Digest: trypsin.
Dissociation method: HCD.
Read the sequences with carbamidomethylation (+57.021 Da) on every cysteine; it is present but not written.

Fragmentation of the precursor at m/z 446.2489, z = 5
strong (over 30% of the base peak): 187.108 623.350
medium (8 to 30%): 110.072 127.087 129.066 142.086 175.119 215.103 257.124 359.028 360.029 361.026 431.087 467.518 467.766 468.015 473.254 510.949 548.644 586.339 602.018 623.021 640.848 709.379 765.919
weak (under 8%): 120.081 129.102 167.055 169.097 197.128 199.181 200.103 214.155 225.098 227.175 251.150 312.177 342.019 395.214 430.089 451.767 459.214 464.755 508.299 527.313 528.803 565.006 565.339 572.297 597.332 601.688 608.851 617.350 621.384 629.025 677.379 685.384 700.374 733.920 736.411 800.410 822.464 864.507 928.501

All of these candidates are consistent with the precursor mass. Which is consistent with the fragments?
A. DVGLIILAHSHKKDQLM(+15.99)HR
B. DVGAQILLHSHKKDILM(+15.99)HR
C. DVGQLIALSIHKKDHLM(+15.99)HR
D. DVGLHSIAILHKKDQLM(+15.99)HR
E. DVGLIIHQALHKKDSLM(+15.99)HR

(B)
Matched b and y ions stand at 5 for A, 20 for B, 9 for C, 5 for D and 6 for E.

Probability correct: 99%
Interpreted peaks: Imm-H = 110.072, internal GA = 129.066, y1+ = 175.119, a2+ = 187.108, internal IL-CO = 199.181, internal AQ = 200.103, b2+ = 215.103, internal HS = 225.098, internal IL = 227.175, internal LH = 251.150, internal GAQ = 257.124, y2+ = 312.177, y3-CH4SO+ = 395.214, y3+ = 459.214, y7++ = 464.755, y11+++ = 473.254, y4-CH4SO+ = 508.299, y12+++ = 510.949, y8++ = 528.803, y13+++ = 548.644, y4+ = 572.297, y14+++ = 586.339, y9++ = 597.332, y10-CH4SO++ = 608.851, y5-CH4SO+ = 621.384, y15+++ = 629.025, y10++ = 640.848, y11-CH4SO++ = 677.379, y5+ = 685.384, y11-H2O++ = 700.374, y11++ = 709.379, y12-CH4SO++ = 733.920, y6-CH4SO+ = 736.411, y12++ = 765.919, y6+ = 800.410, y13++ = 822.464, y7-CH4SO+ = 864.507, y7+ = 928.501